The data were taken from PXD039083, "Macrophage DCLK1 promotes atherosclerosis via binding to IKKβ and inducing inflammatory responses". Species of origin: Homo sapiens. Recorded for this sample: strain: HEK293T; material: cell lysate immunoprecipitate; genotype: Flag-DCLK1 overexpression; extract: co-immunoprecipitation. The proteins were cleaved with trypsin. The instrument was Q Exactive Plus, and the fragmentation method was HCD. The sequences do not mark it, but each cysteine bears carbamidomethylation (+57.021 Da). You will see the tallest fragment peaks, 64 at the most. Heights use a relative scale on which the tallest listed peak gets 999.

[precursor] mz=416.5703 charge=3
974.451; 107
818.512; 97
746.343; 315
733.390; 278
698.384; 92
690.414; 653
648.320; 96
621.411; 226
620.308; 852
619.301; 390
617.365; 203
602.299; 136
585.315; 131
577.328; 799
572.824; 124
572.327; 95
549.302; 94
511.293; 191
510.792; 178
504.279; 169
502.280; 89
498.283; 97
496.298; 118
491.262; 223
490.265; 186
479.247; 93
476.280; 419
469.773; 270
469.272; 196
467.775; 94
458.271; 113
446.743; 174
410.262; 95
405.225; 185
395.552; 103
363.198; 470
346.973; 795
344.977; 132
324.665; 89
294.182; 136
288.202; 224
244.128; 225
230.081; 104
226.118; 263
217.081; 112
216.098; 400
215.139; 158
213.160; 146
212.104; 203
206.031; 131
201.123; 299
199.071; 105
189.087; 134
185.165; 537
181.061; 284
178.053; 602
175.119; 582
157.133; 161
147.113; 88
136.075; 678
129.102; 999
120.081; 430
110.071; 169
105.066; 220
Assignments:
* 175.119 = y1
* 199.071 = b2-NH3
* 216.098 = b2
* 363.198 = y3
* 458.271 = y4-H2O
* 476.280 = y4
* 572.327 = y10-NH3²⁺
* 572.824 = y10-NH3²⁺+i
* 577.328 = y5
* 690.414 = y6
* 818.512 = y7
Assignment: SQVDKLTLTSR
P(correct): 0.99
Other contenders: none
Mods: none
Molecular formula: C52H94N16O19
Precursor mass error: +0.8 ppm
Intensity explained: 23%
Bond coverage: 7 of 10
Source protein: Ornithine aminotransferase, mitochondrial (OAT, P04181)
Residues whose order the peaks leave open: S1-Q2, V3-D4, T9-S10